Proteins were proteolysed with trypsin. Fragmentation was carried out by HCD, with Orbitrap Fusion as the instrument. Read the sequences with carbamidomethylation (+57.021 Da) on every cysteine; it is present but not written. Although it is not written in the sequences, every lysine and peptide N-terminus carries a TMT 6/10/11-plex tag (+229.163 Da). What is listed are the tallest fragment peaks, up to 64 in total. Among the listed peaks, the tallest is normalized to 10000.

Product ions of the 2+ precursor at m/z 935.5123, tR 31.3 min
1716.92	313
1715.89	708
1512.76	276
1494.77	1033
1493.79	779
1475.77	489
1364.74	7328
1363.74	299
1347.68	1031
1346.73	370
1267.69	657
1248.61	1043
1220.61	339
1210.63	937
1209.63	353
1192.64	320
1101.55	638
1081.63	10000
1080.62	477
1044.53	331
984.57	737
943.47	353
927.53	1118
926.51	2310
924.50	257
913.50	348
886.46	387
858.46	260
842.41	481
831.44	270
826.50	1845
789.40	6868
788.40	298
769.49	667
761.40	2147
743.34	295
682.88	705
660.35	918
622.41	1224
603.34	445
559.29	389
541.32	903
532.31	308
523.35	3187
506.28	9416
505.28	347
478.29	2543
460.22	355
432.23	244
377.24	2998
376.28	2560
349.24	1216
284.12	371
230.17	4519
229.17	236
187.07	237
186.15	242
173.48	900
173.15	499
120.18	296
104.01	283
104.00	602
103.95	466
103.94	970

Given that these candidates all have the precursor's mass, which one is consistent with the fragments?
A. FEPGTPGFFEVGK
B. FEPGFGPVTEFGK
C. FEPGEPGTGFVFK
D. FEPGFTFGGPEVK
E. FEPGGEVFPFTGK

Answer: C
Match counts for b and y ions: 13 for A, 11 for B, 24 for C, 11 for D and 10 for E.

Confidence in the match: secure
Matched peaks:
m/z 376.28: y1
m/z 523.35: y2
m/z 622.41: y3
m/z 769.49: y4
m/z 826.50: y5
m/z 984.57: y7
m/z 1081.63: y8
m/z 541.32: y8 2+
m/z 1267.69: y10
m/z 1364.74: y11
m/z 682.88: y11 2+
m/z 1493.79: y12
m/z 377.24: b1
m/z 506.28: b2
m/z 603.34: b3
m/z 660.35: b4
m/z 789.40: b5
m/z 886.46: b6
m/z 943.47: b7
m/z 1044.53: b8
m/z 1101.55: b9
m/z 1248.61: b10
m/z 1347.68: b11
m/z 1494.77: b12
m/z 532.31: y8-H2O 2+
m/z 1192.64: y9-H2O
m/z 1346.73: y11-H2O
m/z 1475.77: y12-H2O
m/z 349.24: a1
m/z 478.29: a2
m/z 761.40: a5
m/z 858.46: a6
m/z 1220.61: a10
m/z 926.51: precursor-H2O 2+
m/z 187.07: int(GE)
m/z 284.12: int(EPG)
m/z 460.22: int(PGTGF)
m/z 559.29: int(PGTGFV)
m/z 230.17: tag ion